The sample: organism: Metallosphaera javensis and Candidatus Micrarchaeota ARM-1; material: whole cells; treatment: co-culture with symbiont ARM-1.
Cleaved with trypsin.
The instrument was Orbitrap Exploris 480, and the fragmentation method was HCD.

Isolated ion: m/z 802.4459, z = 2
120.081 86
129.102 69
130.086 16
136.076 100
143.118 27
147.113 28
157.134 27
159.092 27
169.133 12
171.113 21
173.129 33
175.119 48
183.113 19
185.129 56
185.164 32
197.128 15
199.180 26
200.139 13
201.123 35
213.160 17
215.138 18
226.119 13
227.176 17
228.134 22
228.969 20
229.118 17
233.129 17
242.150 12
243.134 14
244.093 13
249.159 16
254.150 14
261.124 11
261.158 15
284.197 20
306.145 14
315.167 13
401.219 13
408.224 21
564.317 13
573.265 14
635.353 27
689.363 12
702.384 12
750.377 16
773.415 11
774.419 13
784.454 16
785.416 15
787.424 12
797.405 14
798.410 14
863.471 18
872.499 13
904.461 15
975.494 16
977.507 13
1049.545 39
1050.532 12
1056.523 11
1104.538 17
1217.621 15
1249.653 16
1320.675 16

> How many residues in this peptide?
Peptide length = 15 residues.

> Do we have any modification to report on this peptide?
None to report.

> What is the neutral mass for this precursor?
The calculation (m/z − 1.00728) × 2 returns 1602.877 Da.

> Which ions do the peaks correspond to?
Imm-F 120.081
y1-H2O 129.102
y1-NH3 130.086
y1 147.113
a2 157.134
Imm-W 159.092
b2 185.129
internal-AGV 228.134
internal-AVA 242.150
internal-DAG 244.093
y2 261.158
b3 284.197
y3 408.224
y5 564.317
y6 635.353
y7 750.377
y8 863.471
y9 1049.545
y11 1249.653

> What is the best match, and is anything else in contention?
LAVASIWLDAGVFNK - 99%

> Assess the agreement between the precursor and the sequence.
The deviation from the calculated m/z of 802.4458 is +0.2 ppm.

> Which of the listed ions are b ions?
b2 and b3.